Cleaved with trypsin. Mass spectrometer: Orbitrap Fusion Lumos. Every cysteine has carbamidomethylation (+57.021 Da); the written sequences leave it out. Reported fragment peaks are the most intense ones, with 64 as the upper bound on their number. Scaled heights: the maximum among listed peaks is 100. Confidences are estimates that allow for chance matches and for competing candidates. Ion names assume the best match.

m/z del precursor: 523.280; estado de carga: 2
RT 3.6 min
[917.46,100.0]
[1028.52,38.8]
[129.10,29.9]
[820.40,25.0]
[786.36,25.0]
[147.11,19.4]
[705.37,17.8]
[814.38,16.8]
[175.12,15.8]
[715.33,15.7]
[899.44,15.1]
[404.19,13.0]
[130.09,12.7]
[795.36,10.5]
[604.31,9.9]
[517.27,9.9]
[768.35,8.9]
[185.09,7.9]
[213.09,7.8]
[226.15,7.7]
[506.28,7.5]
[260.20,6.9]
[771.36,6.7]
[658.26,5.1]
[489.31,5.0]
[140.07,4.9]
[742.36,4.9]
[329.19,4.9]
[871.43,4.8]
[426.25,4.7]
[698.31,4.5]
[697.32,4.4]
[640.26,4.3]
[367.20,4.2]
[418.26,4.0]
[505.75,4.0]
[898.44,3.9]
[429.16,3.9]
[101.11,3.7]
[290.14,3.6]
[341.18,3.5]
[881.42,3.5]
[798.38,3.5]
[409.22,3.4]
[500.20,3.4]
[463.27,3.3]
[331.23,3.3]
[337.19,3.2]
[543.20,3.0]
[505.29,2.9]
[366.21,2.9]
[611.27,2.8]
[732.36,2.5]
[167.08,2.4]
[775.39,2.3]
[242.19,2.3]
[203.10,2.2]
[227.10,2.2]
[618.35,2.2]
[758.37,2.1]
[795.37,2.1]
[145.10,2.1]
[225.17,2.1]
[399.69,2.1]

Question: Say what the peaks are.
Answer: 101.11: a1, 129.10: y1-H2O, 130.09: y1-NH3, 147.11: y1, 185.09: internal PD-CO, 213.09: internal PD, 226.15: b2, 242.19: y2-H2O, 260.20: y2, 331.23: y3, 341.18: b3, 418.26: y4, 429.16: internal PDSE, 489.31: y5, 500.20: internal PDSEA, 618.35: y6, 697.32: b7-H2O, 705.37: y7, 715.33: b7, 758.37: a8, 768.35: b8-H2O, 786.36: b8, 820.40: y8, 899.44: b9, 917.46: y9

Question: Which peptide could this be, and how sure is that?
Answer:
#1 KPDSEASALK, probability 99%

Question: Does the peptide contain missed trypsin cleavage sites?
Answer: Count: 0.

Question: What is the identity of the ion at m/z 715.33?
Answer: The signal at m/z 715.33 corresponds to b7, namely the first 7 residues (KPDSEAS), charge 1+.

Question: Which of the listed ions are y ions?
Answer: y1, y2, y3, y4, y5, y6, y7, y8 and y9.

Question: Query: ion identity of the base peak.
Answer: The ion observed at m/z 917.46 is y9. It represents the last 9 residues (PDSEASALK), charge 1+.